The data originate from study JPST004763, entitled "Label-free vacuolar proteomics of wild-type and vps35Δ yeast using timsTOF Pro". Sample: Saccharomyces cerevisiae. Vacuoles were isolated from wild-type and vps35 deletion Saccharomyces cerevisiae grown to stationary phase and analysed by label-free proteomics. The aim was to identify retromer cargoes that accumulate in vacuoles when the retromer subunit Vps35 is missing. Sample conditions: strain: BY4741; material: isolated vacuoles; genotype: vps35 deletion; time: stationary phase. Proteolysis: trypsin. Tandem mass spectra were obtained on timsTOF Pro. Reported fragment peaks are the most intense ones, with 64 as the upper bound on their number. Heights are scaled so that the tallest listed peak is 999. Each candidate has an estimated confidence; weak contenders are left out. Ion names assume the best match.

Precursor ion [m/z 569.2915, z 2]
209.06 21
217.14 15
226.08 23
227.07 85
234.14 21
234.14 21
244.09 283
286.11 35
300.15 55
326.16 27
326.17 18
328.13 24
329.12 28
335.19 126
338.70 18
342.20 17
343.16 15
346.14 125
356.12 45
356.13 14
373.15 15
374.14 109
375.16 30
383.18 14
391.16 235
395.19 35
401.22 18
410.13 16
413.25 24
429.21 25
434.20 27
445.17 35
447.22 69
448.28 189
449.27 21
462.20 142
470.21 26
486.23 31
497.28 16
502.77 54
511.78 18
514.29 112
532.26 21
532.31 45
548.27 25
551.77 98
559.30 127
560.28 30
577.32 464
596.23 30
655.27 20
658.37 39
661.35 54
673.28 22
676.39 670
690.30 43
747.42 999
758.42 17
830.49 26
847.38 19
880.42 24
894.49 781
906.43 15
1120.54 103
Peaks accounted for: y7 747.42 | y8 894.49 | y6 676.39 | y5 577.32 | b2 244.09 | b3 391.16 | y4 448.28 | b4 462.20 | y5-H2O 559.30 | y3 335.19 | b3-NH3 374.14 | b2-NH3 227.07 | int FAVE 447.22 | int AVE 300.15 | y9-H2O++ 502.77 | b6 690.30 | y6-H2O 658.37 | b4-NH3 445.17 | precursor-H2O++ 560.28 | a4 434.20 | b2-H2O 226.08 | b6-NH3 673.28 | y2 234.14 | y6++ 338.70 | y9++ 511.78 | b3-H2O 373.15
Top candidate: DQFAVEITSK
Confidence in the match: 99%
Competing matches: none close
PTMs: none; Chemical formula: C50H80N12O18; Explained intensity: 79%; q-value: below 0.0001; Protein: NADPH--cytochrome P450 reductase (NCP1, P16603); Location: 395-404; Taxon: Saccharomyces cerevisiae; Measured neutral mass: 1136.568 Da